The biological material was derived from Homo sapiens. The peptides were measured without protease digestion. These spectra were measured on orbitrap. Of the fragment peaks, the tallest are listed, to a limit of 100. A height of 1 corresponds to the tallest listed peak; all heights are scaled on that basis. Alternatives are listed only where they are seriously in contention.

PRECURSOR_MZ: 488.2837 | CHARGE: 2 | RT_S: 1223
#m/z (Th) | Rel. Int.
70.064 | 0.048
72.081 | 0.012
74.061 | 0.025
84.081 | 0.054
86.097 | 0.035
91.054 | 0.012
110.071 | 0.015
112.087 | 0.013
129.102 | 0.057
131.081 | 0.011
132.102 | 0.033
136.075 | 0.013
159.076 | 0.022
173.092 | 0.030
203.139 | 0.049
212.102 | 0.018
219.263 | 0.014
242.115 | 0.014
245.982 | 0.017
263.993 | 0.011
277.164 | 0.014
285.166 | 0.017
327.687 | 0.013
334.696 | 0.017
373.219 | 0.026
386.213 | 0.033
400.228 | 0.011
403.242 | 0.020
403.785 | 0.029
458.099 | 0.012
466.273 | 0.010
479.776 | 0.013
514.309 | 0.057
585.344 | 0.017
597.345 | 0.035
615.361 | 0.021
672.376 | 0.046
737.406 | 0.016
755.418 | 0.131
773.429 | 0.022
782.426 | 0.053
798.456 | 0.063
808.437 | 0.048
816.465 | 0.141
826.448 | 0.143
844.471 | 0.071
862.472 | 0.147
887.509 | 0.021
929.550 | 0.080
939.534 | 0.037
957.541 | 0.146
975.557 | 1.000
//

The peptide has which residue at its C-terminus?
Residue: leucine or isoleucine (L/I).

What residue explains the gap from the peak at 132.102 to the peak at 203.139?
They sit 71.037 apart, and that matches alanine (A) (residue mass 71.037).

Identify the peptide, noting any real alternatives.
RQTKTGTAL
Conf.: 0.99

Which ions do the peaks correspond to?
immonium T (74.061), immonium K-NH3 (84.081), immonium L/I (86.097), immonium R-NH3 (112.087), y1 (132.102), y2 (203.139), b2 (285.166), b6-H2O++ (327.687), b3 (386.213), b4 (514.309), b5-H2O (597.345), b5 (615.361), b6 (672.376), b7-H2O (755.418), b7 (773.429), b8-H2O (826.448), prec (975.557)

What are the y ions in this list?
y1 and y2.

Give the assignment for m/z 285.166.
What appears at m/z 285.166 is b2, namely the first 2 residues (RQ), charge 1+.

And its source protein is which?
Caskin-2 (CASKIN2, Q8WXE0), residues 217 to 225.

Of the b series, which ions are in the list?
b2, b3, b4, b5, b6 and b7.